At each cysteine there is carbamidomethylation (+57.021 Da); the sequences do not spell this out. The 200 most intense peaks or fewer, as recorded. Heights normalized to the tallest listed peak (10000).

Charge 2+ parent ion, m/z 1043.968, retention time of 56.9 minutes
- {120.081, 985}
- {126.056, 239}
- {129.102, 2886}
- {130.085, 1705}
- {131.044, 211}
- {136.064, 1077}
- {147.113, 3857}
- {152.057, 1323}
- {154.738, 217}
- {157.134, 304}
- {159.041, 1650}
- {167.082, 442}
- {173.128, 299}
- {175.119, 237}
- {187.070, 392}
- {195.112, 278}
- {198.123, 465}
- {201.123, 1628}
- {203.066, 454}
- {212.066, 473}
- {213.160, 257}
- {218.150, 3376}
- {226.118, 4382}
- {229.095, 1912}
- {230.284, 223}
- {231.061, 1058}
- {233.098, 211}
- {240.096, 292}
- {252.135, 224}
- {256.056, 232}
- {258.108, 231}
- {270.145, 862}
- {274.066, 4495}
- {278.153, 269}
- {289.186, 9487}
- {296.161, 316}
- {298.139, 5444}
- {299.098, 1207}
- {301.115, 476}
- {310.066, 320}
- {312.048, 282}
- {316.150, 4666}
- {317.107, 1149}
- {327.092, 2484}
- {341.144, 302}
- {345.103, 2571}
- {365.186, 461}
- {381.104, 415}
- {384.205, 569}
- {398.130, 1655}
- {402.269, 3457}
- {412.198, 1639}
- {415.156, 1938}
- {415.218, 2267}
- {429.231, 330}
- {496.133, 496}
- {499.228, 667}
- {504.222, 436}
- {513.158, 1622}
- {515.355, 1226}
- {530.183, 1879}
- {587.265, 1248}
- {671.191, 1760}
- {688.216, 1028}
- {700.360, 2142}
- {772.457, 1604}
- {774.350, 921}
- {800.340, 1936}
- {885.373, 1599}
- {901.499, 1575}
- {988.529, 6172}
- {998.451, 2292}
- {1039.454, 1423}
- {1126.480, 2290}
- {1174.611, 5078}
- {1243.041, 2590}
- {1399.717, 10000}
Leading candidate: [Carbamyl]-DDANNDPQWSEEQLIAAK
Confidence: likely
Observed mass: 2085.921 Da
Peak identities: 129.10 is y1-H2O, 130.09 is y1-NH3, 131.04 is a1, 147.11 is y1, 159.04 is b1, 187.07 is int DA, 198.12 is int PQ-CO, 201.12 is y2-NH3, 218.15 is y2, 226.12 is int PQ, 229.10 is int NN, 240.10 is int EQ-H2O, 256.06 is b2-H2O, 258.11 is int EQ, 274.07 is b2, 289.19 is y3, 301.12 is int DAN, 317.11 is a3, 327.09 is b3-H2O, 341.14 is int DPQ, 345.10 is b3, 402.27 is y4, 412.20 is int PQW, 415.16 is int DANN, 499.23 is int PQWS, 515.36 is y5, 671.19 is b6-NH3, 688.22 is b6, 700.36 is y12++, 772.46 is y7, 901.50 is y8, 988.53 is y9, 1174.61 is y10, 1399.72 is y12

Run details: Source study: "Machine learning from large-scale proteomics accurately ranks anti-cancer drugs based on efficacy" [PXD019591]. The sample was obtained from Homo sapiens. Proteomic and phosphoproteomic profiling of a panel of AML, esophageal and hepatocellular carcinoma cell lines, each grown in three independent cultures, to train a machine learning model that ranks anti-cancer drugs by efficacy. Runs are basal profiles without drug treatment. The peptides result from digestion with trypsin. Acquisition was done on Q Exactive Plus.